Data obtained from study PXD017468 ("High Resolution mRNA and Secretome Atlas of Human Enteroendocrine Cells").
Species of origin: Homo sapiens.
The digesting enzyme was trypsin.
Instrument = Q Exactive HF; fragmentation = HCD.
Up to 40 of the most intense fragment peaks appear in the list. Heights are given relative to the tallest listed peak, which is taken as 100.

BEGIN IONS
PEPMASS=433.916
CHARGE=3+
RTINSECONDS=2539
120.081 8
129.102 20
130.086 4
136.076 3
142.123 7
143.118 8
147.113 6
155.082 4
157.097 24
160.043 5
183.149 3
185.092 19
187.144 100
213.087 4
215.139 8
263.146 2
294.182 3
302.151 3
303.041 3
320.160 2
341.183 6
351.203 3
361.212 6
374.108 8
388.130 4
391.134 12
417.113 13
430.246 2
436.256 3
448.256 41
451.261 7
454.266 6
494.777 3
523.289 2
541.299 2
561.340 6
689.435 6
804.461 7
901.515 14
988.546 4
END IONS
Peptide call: TLPSPDKLPGFK (near certain, 99%)
PTMs: none
Calculated mass: 1298.7234 Da
Share of listed intensity explained: 79%
Cleavages seen: 10 of 11
Source protein: Ubiquitin-like modifier-activating enzyme 1 (UBA1, P22314)
Protein positions: 832-843
Specificity: one end was not made by the enzyme
Stretches of unproven order: T1-L2
Explained peaks: imm F at 120.081 | y1-H2O at 129.102 | y1-NH3 at 130.086 | y1 at 147.113 | int(PG) at 155.082 | int(PS-CO) at 157.097 | int(PS) at 185.092 | a2 at 187.144 | int(PD) at 213.087 | b2 at 215.139 | y2 at 294.182 | int(PGF) at 302.151 | int(PDK) at 341.183 | y3 at 351.203 | y4-H2O at 430.246 | y4 at 448.256 | y8²⁺ at 451.261 | int(PDKL) at 454.266 | y9²⁺ at 494.777 | y5 at 561.340 | y6 at 689.435 | y7 at 804.461 | y8 at 901.515 | y9 at 988.546